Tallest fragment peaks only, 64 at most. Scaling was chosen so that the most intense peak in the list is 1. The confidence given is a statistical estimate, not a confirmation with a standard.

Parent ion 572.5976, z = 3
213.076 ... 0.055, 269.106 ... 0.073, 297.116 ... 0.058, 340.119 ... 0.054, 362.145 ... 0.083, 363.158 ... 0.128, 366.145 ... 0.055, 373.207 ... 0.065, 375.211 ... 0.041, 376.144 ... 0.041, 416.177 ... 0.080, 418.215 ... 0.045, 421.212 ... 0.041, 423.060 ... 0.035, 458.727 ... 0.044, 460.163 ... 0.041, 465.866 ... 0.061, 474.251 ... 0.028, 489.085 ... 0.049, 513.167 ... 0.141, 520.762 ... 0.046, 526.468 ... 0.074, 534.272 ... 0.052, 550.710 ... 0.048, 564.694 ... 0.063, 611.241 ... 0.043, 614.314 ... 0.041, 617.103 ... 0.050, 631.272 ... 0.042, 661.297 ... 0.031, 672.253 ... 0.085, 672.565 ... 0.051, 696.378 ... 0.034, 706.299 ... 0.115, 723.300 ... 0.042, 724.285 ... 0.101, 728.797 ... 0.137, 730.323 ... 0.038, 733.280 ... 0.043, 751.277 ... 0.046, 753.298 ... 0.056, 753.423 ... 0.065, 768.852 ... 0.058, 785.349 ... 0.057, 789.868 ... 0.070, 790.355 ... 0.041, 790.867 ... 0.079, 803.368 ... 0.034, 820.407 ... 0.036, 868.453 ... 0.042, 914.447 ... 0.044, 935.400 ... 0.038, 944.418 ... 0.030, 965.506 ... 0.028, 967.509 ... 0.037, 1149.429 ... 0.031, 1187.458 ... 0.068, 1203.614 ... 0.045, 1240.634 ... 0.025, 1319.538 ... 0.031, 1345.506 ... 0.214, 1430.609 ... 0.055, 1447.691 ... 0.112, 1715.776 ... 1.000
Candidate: HMEDTHPDHQDILK
Confidence: 0.99
Modified residues: none; Error: -1.4 ppm; Cleavages seen: 10 of 13; Taxon: Homo sapiens
Identified fragments:
m/z 269.106: b2
m/z 376.144: b6++
m/z 474.251: y8-H2O++
m/z 513.167: b4
m/z 550.710: b9++
m/z 672.253: b11++
m/z 728.797: b12++
m/z 733.280: b6-H2O
m/z 751.277: b6
m/z 753.423: y6
m/z 785.349: b13++
m/z 789.868: y13++
m/z 868.453: y7
m/z 965.506: y8
m/z 1203.614: y10
m/z 1447.691: y12
m/z 1715.776: precursor

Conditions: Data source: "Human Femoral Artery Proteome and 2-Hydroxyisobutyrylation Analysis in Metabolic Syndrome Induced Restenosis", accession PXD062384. Sample organism: Homo sapiens. Digest: trypsin. Measured on timsTOF Pro. Multiply charged fragments may be listed at their singly charged m/z, since the data were charge-deconvoluted.